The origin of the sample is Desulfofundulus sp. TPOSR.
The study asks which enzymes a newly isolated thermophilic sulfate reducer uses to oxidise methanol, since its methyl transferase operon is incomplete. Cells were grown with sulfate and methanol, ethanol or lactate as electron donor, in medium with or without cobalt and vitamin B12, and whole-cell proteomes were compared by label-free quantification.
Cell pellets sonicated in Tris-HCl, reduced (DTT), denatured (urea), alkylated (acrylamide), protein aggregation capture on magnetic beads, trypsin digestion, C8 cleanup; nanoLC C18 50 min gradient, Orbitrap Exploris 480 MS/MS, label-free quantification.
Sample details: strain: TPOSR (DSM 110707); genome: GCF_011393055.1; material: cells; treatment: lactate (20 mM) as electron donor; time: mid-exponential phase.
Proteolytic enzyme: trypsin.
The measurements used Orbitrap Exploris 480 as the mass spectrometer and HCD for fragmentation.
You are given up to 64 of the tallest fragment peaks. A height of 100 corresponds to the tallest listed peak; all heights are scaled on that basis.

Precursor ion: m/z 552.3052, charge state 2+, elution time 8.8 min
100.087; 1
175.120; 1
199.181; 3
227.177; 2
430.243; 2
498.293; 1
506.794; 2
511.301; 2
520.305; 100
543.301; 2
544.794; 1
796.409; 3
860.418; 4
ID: ILSGM[Oxidation]RPTGR (prob. 90%)
Formula: C45H82N16O14S; Calculated mass: 1102.5917 Da; Error: +3.7 ppm; Share of listed intensity explained: 91%; Cleavages seen: 3 of 9; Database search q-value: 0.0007; Observed mass: 1102.596 Da; Order taken from the database: S3-R6, P7-G9
Assigned peaks:
175.120	y1
199.181	a2
227.177	b2
430.243	y4
520.305	parent-CH4SO 2+
543.301	parent-H2O 2+
860.418	y8-NH3